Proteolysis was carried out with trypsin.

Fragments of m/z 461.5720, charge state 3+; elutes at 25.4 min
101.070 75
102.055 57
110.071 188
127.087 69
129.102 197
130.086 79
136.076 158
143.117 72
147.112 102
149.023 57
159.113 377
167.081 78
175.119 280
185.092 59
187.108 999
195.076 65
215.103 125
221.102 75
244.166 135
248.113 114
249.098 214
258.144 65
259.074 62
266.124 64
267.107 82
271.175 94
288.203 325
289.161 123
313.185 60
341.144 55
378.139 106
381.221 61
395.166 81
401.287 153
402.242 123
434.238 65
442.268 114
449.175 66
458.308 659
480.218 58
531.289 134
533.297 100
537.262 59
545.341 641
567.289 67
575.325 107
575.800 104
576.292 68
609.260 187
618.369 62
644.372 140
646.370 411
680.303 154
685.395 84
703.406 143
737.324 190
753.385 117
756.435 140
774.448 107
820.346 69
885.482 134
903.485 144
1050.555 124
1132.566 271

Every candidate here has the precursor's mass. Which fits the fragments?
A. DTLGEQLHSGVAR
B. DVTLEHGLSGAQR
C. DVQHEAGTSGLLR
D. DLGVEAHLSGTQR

Result: C, DVQHEAGTSGLLR. Ion matches (b and y): 3 for A, 2 for B, 13 for C and 1 for D.

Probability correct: 99%
Annotation:
imm(Q): 101.070
imm(E): 102.055
imm(H): 110.071
y1: 175.119
a2: 187.108
b2: 215.103
internal HE-H2O: 249.098
internal SGL: 258.144
internal QH: 266.124
internal HE: 267.107
y2-NH3: 271.175
y2: 288.203
internal QHE: 395.166
y3: 401.287
y4: 458.308
b4: 480.218
y5: 545.341
y11-H2O^2+: 575.800
y11-NH3^2+: 576.292
b5: 609.260
b6: 680.303
y7-H2O: 685.395
y7: 703.406
b7: 737.324
y8-H2O: 756.435
y8: 774.448
b8-H2O: 820.346
y9-H2O: 885.482
y9: 903.485